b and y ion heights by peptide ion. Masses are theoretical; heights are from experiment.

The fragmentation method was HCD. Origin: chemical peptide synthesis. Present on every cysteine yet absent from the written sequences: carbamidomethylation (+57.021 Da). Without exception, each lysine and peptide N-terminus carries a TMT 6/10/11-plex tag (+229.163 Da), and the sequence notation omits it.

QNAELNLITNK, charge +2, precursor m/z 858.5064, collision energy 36
(358.2288, 570) b1
(376.2757, 830) y1
(472.2717, 370) b2
(490.3187, 470) y2
(543.3088, 360) b3
(591.3663, 1000) y3
(672.3514, 860) b4
(704.4504, 450) y4
(785.4355, 450) b5
(817.5345, 240) y5
(899.4784, 860) b6
(931.5774, 460) y6
(1012.5625, 740) b7
(1044.6615, 300) y7
(1125.6465, 530) b8
(1173.7041, 240) y8
(1226.6942, 160) b9
(1244.7412, 150) y9
(1340.7372, 140) b10
(1358.7841, 310) y10

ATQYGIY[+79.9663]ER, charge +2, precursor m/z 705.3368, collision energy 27
(175.1190, 1000) y1
(301.2073, 580) b1
(304.1616, 80) y2
(402.2550, 310) b2
(530.3136, 400) b3
(547.1912, 190) y3
(660.2753, 60) y4
(693.3769, 340) b4
(717.2968, 330) y5
(750.3984, 130) b5
(863.4824, 240) b6
(880.3600, 190) y6
(1106.5121, 80) b7
(1109.4663, 230) y8
(1235.5547, 270) b8

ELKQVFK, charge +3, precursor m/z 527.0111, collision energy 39
(359.2128, 520) b1
(376.2757, 1000) y1
(415.2810, 350) b3^2+
(472.2969, 220) b2
(479.3103, 710) b4^2+
(523.3442, 870) y2
(528.8445, 410) b5^2+
(554.3682, 250) y5^2+
(602.3787, 280) b6^2+
(610.9102, 540) y6^2+
(622.4125, 320) y3
(750.4711, 260) y4
(957.6133, 80) b4

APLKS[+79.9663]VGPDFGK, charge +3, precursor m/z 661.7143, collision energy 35
(301.2073, 1000) b1
(376.2757, 520) y1
(396.7263, 50) y5^2+
(398.2601, 60) b2
(433.2972, 280) y2
(434.8047, 270) b4^2+
(511.3441, 100) b3
(567.8381, 210) b6^2+
(580.3656, 730) y3
(695.3926, 110) y4
(702.3886, 50) b9^2+
(792.4453, 300) y5
(841.9678, 50) y11^2+
(849.4668, 440) y6
(948.5352, 110) y7

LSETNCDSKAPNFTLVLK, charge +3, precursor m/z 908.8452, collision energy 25
(343.2543, 90) b1
(376.2757, 230) y1
(430.2863, 50) b2
(489.3598, 150) y2
(559.3289, 50) b3
(580.8657, 70) y8^2+
(588.4282, 130) y3
(701.5123, 50) y4
(747.3871, 220) b9^2+
(774.4195, 40) b5
(782.9057, 870) b10^2+
(802.5599, 90) y5
(838.5292, 1000) y11^2+
(888.4536, 150) b12^2+
(961.9877, 160) b13^2+
(1012.5116, 120) b14^2+
(1033.0795, 70) y14^2+
(1049.4771, 540) b7
(1069.0536, 210) b15^2+
(1083.6033, 170) y15^2+
(1118.5879, 190) b16^2+
(1148.1246, 60) y16^2+
(1160.7241, 420) y8
(1175.1299, 260) b17^2+
(1191.6406, 280) y17^2+
(1231.7612, 100) y9

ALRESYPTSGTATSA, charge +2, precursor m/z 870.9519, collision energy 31
(177.0870, 190) y2
(278.1347, 130) y3
(301.2073, 60) b1
(349.1718, 30) y4
(414.2914, 30) b2
(450.2195, 20) y5
(507.2409, 20) y6
(523.7952, 60) b7^2+
(570.3925, 30) b3
(574.3191, 60) b8^2+
(594.2729, 20) y7
(617.8351, 100) b9^2+
(646.3458, 150) b10^2+
(696.8697, 690) b11^2+
(699.4351, 50) b4
(732.3882, 980) b12^2+
(782.9120, 1000) b13^2+
(786.4671, 60) b5
(792.3734, 220) y9
(826.4281, 400) b14^2+
(949.5305, 260) b6
(955.4367, 20) y10
(1147.6309, 50) b8
(1234.6630, 40) b9
(1291.6843, 50) b10
(1327.6124, 10) y13
(1392.7321, 60) b11
(1440.6965, 20) y14
(1463.7692, 60) b12
(1564.8169, 10) b13

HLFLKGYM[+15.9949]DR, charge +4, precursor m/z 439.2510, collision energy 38
(175.1190, 250) y1
(184.1182, 100) b1^2+
(240.6602, 60) b2^2+
(290.1459, 40) y2
(314.1944, 50) b3^2+
(366.5794, 30) b5^3+
(367.2291, 1000) b1
(385.5865, 10) b6^3+
(437.1813, 40) y3
(439.9410, 10) b7^3+
(480.3132, 520) b2
(507.7656, 130) y6^2+
(549.3654, 20) b5^2+
(564.3077, 110) y7^2+
(577.8762, 20) b6^2+
(627.3816, 140) b3
(637.8419, 40) y8^2+
(657.2661, 50) y5

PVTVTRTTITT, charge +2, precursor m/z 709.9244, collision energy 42
(120.0655, 100) y1
(221.1132, 120) y2
(426.2914, 500) b2
(442.2818, 220) b6^2+
(527.3391, 920) b3
(543.3295, 140) b8^2+
(626.4075, 1000) b4
(692.3937, 220) y6
(727.4551, 430) b5
(793.4414, 130) y7
(892.5098, 190) y8
(993.5575, 370) y9
(1092.6259, 140) y10
(1198.7357, 170) b9

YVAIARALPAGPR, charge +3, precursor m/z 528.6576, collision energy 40
(175.1190, 390) y1
(249.1452, 170) y5^2+
(272.1717, 80) y2
(329.1932, 120) y3
(393.2336, 270) b1
(400.2303, 160) y4
(419.2563, 50) y8^2+
(452.2843, 330) b6^2+
(454.7749, 40) y9^2+
(487.8029, 160) b7^2+
(492.3019, 400) b2
(497.2831, 1000) y5
(511.3169, 50) y10^2+
(544.3449, 340) b8^2+
(546.8354, 120) y11^2+
(563.3391, 920) b3
(592.8713, 140) b9^2+
(596.3697, 220) y12^2+
(610.3671, 240) y6
(628.3898, 230) b10^2+
(656.9006, 500) b11^2+
(676.4232, 550) b4
(681.4042, 490) y7
(705.4269, 90) b12^2+
(747.4603, 200) b5
(837.5054, 10) y8
(903.5613, 30) b6
(908.5425, 20) y9
(1087.6825, 20) b8